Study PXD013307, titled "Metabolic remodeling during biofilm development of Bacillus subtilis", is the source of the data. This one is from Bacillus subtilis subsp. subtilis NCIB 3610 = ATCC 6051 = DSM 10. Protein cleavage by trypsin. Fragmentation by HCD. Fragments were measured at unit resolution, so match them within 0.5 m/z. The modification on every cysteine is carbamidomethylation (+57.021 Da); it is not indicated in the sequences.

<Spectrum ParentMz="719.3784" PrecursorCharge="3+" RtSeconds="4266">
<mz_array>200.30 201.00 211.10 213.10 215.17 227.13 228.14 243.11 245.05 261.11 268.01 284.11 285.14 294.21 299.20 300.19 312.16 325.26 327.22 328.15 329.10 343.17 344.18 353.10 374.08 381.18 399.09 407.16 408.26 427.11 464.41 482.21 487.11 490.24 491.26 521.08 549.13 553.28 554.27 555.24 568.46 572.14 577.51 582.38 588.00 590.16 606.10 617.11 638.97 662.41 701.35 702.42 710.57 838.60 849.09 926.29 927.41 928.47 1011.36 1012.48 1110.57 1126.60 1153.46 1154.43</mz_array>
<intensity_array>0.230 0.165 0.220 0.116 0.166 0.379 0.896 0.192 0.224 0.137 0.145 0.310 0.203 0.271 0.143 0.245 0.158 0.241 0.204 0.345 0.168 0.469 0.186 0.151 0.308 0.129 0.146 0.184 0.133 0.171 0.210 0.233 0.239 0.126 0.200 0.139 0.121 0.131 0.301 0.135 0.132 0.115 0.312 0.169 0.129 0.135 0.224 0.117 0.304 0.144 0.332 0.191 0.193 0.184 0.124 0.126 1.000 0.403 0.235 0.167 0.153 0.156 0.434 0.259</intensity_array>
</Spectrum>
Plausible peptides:
* (-17.03)-QGALEAITIIGGAGLAHYFDR, 60%
Precursor neutral mass: 2155.113 Da
Peak annotations:
- b4, 353.10
- b5, 482.21
- b6, 553.28
- b12 2+ or y10 2+, 554.27
- y11 2+, 582.38
- b13 2+, 590.16
- y12 2+, 638.97
- b16-H2O 2+, 701.35
- b16 2+, 710.57